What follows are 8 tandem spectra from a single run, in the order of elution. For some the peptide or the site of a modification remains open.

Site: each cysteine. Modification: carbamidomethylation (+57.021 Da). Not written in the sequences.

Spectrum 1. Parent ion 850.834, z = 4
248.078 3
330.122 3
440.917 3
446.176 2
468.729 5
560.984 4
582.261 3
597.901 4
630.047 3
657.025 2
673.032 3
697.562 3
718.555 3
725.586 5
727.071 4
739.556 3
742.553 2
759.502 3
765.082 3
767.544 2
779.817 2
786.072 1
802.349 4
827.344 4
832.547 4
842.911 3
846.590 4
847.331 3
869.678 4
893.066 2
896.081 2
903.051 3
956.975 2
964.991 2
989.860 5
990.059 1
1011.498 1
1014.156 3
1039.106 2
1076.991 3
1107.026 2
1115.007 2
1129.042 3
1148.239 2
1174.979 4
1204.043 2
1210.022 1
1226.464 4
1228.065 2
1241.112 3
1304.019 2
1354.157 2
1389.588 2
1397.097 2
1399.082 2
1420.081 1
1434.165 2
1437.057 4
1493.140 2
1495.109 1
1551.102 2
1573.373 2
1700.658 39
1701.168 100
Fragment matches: -
Proposed peptides: no peptide assigned

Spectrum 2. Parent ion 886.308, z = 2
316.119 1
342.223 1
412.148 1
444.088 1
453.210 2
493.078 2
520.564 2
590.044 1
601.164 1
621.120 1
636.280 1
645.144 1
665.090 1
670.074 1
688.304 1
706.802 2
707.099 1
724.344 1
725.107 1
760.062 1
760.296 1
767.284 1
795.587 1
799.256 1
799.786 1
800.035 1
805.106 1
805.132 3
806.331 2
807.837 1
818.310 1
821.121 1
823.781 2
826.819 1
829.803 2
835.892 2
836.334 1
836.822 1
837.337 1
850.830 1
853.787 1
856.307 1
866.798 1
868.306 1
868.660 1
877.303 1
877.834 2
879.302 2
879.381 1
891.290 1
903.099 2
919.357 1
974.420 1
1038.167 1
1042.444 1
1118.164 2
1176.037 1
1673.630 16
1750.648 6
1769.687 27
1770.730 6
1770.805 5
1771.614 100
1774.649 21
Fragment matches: -
Proposed peptides: no confident match

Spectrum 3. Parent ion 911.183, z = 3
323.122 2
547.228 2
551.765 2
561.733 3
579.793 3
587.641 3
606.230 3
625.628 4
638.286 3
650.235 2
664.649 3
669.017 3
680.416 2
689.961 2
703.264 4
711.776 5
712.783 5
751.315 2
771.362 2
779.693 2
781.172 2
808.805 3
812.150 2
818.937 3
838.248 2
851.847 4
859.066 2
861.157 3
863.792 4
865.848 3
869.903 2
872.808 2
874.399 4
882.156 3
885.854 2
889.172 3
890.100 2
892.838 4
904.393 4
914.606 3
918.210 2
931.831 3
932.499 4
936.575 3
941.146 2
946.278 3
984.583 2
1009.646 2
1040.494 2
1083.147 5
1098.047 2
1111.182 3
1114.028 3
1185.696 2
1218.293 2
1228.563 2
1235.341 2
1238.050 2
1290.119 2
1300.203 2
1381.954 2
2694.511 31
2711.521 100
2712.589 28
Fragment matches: -
Proposed peptides: none found

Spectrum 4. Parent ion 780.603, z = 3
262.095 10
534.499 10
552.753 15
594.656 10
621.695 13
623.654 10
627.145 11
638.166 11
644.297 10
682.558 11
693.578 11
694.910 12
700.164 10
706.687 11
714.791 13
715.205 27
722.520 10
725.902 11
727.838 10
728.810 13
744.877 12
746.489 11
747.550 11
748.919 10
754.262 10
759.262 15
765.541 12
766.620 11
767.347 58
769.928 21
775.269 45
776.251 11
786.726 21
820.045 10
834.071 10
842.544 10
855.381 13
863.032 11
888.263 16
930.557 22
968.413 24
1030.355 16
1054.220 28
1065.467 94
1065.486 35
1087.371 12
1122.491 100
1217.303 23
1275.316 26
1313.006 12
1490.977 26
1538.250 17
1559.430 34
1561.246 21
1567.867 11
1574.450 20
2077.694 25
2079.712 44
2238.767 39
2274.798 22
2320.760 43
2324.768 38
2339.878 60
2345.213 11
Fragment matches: -
Proposed peptides: no confident match

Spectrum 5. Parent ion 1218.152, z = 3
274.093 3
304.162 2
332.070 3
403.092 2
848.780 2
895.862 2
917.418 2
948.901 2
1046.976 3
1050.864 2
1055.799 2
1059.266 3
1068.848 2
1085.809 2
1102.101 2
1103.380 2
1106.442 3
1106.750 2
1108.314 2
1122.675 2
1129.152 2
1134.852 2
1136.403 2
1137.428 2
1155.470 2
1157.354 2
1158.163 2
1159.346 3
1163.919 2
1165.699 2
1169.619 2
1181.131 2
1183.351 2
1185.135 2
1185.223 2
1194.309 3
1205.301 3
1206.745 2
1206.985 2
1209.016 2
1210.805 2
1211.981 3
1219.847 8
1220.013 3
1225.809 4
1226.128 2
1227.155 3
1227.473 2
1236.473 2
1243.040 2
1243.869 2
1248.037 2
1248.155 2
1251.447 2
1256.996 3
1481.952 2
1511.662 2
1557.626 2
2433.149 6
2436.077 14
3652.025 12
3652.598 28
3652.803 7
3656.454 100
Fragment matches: -
Proposed peptides: unidentified

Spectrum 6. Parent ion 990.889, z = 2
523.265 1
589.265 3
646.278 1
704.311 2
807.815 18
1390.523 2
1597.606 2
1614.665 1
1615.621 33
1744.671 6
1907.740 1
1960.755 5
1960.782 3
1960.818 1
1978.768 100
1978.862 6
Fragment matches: {"y6+": 704.311, "y14+": 1744.671}
Proposed peptides:
1) HVNS(+79.97)NQCLDEPSEEDK: 60%

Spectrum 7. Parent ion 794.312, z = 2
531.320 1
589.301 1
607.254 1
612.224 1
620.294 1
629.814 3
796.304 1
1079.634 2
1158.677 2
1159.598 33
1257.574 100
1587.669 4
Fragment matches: -
Proposed peptides: no confident match

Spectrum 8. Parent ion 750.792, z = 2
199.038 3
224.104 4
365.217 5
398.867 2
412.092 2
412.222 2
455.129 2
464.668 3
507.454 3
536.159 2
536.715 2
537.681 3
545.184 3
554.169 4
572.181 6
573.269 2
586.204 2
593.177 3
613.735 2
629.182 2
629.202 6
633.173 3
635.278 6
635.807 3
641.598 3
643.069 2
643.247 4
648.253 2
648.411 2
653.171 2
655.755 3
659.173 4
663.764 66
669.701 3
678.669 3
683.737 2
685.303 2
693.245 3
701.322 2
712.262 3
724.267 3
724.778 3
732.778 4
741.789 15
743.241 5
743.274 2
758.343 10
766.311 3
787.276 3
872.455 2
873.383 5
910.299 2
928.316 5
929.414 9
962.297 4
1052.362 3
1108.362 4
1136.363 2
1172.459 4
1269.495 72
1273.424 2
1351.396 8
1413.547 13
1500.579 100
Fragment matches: -
Proposed peptides: none found

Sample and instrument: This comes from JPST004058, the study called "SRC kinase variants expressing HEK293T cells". Species: Homo sapiens. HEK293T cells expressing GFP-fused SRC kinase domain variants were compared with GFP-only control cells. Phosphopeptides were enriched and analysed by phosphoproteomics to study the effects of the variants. Enzymatic digestion was performed using trypsin.